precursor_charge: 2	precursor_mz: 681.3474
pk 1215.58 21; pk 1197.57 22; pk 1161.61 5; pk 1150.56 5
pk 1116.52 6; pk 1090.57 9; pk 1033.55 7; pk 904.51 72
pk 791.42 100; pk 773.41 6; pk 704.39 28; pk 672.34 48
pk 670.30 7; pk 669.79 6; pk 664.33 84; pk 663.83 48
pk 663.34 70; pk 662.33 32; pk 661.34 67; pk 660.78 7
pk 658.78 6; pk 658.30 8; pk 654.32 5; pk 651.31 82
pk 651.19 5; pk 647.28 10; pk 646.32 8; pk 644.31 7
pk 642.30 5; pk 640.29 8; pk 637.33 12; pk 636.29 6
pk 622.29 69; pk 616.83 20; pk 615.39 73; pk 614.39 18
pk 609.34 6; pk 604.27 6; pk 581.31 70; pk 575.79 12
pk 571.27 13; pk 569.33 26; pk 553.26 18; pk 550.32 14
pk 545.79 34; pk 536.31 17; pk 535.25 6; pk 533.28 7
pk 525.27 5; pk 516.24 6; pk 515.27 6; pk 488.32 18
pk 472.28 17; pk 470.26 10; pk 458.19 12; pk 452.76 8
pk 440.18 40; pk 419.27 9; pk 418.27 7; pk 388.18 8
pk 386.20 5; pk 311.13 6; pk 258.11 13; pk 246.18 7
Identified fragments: y7 791.42; y8 904.51; y11^2+ 581.31; p-H2O^2+ 672.34; b5-H2O 440.18; y10^2+ 545.79; y6 704.39; b12-H2O 1197.57; b12 1215.58; y12^2+ 616.83; b6-H2O 553.26; y4 488.32; b6 571.27; int(AGE) 258.11; b5 458.19; y10 1090.57; y8^2+ 452.76; b7-H2O 640.29; b7 658.30; y2 246.18; y9 1033.55; b4-H2O 311.13; b11 1116.52; y7-H2O 773.41; y11 1161.61
Possible identities:
* EAAGEISSENKVK, 99%
Modifications: none; Formula: C56H96N16O23; Monoisotopic mass: 1360.6834 Da; Mass error: -2.3 ppm; Share of listed intensity explained: 43%; Backbone bonds with an ion: 10 of 12; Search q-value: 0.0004; Stretches of unproven order: S8-E9, N10-K11

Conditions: Proteins were cut into peptides with trypsin. The fragmentation method was CID, and the measurements were made on LTQ Orbitrap Velos.